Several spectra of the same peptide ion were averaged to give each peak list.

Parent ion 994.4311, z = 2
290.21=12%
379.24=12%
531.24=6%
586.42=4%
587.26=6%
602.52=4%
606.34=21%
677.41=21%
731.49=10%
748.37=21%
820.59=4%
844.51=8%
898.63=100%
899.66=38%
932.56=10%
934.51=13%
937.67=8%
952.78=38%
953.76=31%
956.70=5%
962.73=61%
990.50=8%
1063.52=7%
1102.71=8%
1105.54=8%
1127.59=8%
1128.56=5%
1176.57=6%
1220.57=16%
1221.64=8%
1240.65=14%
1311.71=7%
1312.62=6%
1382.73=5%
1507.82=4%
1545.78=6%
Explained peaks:
606.34: y5
677.41: y6 +A
748.37: y7 +A
990.50: y9 +EI
1105.54: y10 +D
1220.57: y11 +D
379.24: b4
1127.59: b10
1240.65: b11 +I
1311.71: b12 +A
1382.73: b13 +A
844.51: y8-NH3
290.21: b3-H2O
1128.56: b10 iso1
1221.64: y11 iso1
1312.62: b12 iso1
Call: HGLAM(ox)EIDDEIAADDNDK (confidence 0.99)
Modified residues: oxidation on M5 | Elemental formula: C80H126N22O35S | Intensity explained: 33%

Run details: The sample was taken from Zea mays. The fragmentation method was HCD. Fragment tolerance: 0.5 m/z.